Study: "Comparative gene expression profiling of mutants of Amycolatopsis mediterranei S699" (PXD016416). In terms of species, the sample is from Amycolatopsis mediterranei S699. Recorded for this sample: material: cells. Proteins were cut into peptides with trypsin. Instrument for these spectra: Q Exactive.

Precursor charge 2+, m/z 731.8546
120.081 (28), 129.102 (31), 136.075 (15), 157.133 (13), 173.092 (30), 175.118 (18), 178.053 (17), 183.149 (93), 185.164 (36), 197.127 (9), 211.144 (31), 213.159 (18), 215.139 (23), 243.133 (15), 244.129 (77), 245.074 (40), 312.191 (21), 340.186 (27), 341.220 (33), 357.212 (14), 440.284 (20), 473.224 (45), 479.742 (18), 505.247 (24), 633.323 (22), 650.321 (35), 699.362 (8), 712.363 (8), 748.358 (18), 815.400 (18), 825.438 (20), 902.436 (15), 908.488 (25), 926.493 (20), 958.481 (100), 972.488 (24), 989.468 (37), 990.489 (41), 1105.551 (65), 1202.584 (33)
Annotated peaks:
y1 +R	175.118
y6	815.400
y7 +S	902.436
y8 +S	989.468
y11 +GGV	1202.584
y12++ +P	650.321
Y immonium	136.075
Suggested sequence: YPGGVSSPEDLWR, probability 90%
Formula: C66H95N17O21
Precursor mass error: +4.0 ppm
Matched intensity: 14%
Bond coverage: 6 of 12
From protein: 6-deoxyerythronolide-B synthase (RAM_03170, A0A9R0NR77)
Order not fixed by the main ion series: G3-V5, P8-W12